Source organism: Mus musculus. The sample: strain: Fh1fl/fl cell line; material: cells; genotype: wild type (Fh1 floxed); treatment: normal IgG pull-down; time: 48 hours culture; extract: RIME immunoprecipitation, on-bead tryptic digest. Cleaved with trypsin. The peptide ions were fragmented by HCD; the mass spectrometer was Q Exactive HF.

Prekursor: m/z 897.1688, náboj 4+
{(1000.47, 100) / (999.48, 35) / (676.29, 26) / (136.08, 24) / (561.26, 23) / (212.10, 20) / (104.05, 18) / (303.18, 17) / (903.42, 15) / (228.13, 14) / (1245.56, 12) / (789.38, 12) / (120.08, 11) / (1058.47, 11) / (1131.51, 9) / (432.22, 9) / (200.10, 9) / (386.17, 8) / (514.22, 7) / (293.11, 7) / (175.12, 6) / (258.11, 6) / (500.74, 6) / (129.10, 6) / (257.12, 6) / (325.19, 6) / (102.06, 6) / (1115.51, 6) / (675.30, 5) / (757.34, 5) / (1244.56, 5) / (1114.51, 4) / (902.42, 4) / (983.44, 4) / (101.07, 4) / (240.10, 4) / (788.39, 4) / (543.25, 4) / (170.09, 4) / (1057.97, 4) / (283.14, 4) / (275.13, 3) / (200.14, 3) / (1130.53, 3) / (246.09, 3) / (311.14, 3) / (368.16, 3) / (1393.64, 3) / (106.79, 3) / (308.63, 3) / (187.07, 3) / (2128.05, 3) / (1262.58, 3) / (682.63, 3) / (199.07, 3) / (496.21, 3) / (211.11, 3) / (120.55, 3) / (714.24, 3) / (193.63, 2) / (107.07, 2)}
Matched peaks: 175.12 y1; 303.18 y2; 432.22 y3; 561.26 y4; 676.29 y5; 789.38 y6; 903.42 y7; 1000.47 y8; 500.74 y8^2; 1131.51 y9; 1245.56 y10; 187.07 b2; 258.11 b3; 386.17 b4; 514.22 b5; 757.34 b7; 1057.97 b18^2; 1114.51 b19^2; 543.25 y4-18; 983.44 y8-17; 240.10 b3-18; 368.16 b4-18; 496.21 b5-18; 1244.56 b11-17; 200.10 internal-AQ; 200.14 internal-LN-28; 212.10 internal-PN; 228.13 internal-LN; 246.09 internal-NM; 257.12 internal-QQ; 283.14 internal-FY-28; 293.11 internal-YE; 311.14 internal-FY; 325.19 internal-PNL; 101.07 Imm-Q; 102.06 Imm-E; 104.05 Imm-M; 120.08 Imm-F; 136.08 Imm-Y
Proposed sequence: ADAQQN(+0.98)KFNKDQQSAFYEILNMPNLN(+0.98)EEQR 30%; else ADAQQN(+0.98)KFNKDQQSAFYEILNMPN(+0.98)LNEEQR 25%; else ADAQQNKFN(+0.98)KDQQSAFYEILNMPNLN(+0.98)EEQR 10%; else ADAQQNKFN(+0.98)KDQQSAFYEILNMPN(+0.98)LNEEQR 5%; else something else 30%
Too few site-determining ions to place the modification firmly.
Measured neutral mass: 3584.646 Da